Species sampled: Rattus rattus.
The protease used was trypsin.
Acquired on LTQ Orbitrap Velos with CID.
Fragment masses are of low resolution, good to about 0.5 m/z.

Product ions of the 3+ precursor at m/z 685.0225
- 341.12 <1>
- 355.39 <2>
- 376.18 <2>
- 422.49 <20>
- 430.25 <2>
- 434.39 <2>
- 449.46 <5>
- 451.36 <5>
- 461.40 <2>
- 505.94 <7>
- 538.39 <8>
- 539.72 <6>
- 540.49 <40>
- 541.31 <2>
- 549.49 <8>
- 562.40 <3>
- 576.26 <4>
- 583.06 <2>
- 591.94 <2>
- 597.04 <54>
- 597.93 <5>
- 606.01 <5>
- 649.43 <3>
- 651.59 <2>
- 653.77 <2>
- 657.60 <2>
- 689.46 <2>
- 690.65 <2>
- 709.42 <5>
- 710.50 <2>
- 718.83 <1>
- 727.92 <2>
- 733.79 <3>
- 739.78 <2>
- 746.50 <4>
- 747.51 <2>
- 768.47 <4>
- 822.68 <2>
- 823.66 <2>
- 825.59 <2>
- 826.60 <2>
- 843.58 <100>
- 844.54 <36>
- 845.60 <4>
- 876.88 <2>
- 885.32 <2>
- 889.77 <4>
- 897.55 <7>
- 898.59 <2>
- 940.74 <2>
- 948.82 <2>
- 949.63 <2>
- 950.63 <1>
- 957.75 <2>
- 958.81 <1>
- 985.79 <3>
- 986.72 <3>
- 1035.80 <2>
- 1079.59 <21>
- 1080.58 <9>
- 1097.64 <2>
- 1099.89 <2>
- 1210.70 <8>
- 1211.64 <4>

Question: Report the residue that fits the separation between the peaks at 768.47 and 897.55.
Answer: The interval measures 129.08 and matches glutamate (E), residue mass 129.04.

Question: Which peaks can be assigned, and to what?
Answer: 461.40 -> y4, 576.26 -> y5 +D, 746.50 -> y7 +GL, 843.58 -> y8 +P, 422.49 -> y8++, 768.47 -> b5, 897.55 -> b6 +E, 1097.64 -> b8 +LS, 549.49 -> b8++, 1210.70 -> b9 +I, 606.01 -> b9++, 889.77 -> b15++, 1079.59 -> b8-H2O, 540.49 -> b8-H2O++, 597.04 -> b9-H2O++, 747.51 -> y7 M+1, 844.54 -> y8 M+1, 898.59 -> b6 M+1, 1080.58 -> b8-H2O M+1, 1211.64 -> b9 M+1

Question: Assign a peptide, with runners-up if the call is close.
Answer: [iTRAQ8plex]-ASM[Oxidation]SAELSIPGLDNATR (0.99)

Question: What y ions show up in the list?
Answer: y4, y5, y7 and y8.

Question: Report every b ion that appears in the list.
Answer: b5, b6, b8, b9 and b15.